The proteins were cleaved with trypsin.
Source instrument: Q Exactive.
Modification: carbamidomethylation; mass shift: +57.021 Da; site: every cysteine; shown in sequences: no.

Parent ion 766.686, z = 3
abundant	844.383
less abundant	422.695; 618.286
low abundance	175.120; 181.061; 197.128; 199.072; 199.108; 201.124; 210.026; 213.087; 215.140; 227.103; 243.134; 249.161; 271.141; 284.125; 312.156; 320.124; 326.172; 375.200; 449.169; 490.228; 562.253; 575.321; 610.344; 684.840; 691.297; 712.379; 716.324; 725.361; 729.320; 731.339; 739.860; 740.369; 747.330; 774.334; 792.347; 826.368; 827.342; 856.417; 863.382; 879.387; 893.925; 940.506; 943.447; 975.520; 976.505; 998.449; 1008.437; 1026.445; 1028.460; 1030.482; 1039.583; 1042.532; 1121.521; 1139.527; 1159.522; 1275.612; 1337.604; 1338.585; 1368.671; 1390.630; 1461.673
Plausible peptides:
1. FGDELETAYLESVPEGADAER (firm, 99%)
Theoretical neutral mass: 2297.0336 Da; Share of listed intensity explained: 76%; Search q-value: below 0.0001; Precursor neutral mass: 2297.036 Da; Residues the ladder does not order: F1-D3, G16-A17, A19-E20
Peak annotations:
844.38: y8
422.70: y8^2
618.29: y6
1026.45: b9
747.33: y7
863.38: b8
375.20: y3
215.14: internal-EL-CO
243.13: internal-EL
175.12: y1
227.10: internal-PE
1008.44: b9-H2O
199.11: internal-PE-CO
1030.48: y10
1139.53: b10
1337.60: b12-H2O
326.17: internal-VPE
1121.52: b10-H2O
691.30: b6
943.45: y9
449.17: b4
826.37: y8-H2O
562.25: b5
490.23: y4
1159.52: y11
197.13: internal-VP
774.33: b7-H2O
729.32: y7-H2O
284.13: internal-PEG
792.35: b7
320.12: b3
998.45: a9